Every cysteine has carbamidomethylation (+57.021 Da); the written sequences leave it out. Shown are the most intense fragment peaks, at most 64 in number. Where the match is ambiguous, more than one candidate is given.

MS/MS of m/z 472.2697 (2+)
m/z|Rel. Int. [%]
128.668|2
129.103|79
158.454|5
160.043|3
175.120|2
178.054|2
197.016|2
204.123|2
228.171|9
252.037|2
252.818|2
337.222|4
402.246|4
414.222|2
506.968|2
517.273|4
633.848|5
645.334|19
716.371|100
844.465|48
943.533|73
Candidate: VKAQDVQR
Estimated probability: 0.99
Other candidates: none
Explained intensity: 71%
Backbone bonds with an ion: 6 of 7
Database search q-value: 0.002
Protein match: Large ribosomal subunit protein bL25 (rplY, Q8XE69)
Observed mass: 942.525 Da
Order taken from the database: V6-Q7
Annotated peaks: y1+ = 175.120, b2+ = 228.171, y3+ = 402.246, y7-NH3++ = 414.222, y4+ = 517.273, y5+ = 645.334, y6+ = 716.371, y7+ = 844.465, prec+ = 943.533

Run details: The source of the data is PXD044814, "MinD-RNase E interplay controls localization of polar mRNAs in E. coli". The material is from Escherichia coli. Conditions of this sample: strain: chi1488 (minicell-producing); material: minicells (cell poles); extract: anti-GFP pull-down of MS2-GFP-bound RNA, on-bead tryptic digest. The peptides result from digestion with trypsin. Instrument used: Q Exactive Plus. Peaks come from MaxQuant's processed lists, in which most multiply charged fragments are given as 1+.